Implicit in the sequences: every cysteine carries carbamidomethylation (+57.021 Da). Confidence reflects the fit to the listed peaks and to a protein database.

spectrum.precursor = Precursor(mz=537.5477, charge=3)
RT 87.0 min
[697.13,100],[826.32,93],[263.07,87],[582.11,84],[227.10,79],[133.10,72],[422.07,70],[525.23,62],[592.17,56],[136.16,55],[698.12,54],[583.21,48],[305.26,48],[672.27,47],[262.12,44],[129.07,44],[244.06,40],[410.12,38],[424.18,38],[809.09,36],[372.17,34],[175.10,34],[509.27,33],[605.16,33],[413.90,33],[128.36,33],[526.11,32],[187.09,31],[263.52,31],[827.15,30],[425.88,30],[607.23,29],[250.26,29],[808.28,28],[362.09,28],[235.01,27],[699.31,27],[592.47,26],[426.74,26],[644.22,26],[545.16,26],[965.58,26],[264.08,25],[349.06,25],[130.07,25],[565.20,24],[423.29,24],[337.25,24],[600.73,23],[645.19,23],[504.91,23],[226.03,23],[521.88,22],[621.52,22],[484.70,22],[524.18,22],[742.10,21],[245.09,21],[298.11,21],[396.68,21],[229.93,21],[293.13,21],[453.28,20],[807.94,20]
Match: VYM[+15.9949]DFLEDCCSR (99%)
Modified residues: oxidation on M3
Precursor mass error: +0.1 ppm
Cleavages seen: 10 of 11
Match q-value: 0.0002
Source protein: Afamin (Afm, O89020)
Location: 376-387
Taxon: Mus musculus
Measured neutral mass: 1609.621 Da
Fragment matches:
- immonium Y, 136.16
- y1+, 175.10
- a2+, 235.01
- y2+, 262.12
- b2+, 263.07
- y5++, 349.06
- b3+, 410.12
- y6++, 413.90
- y3+, 422.07
- b4+, 525.23
- y4+, 582.11
- a5+, 644.22
- b5+, 672.27
- y5+, 697.13
- y5+ M+1, 698.12
- y6+, 826.32
- y6+ M+1, 827.15

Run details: The biological source of the sample is Mus musculus. Proteolysis: trypsin. Fragment m/z values are accurate only to about 0.5.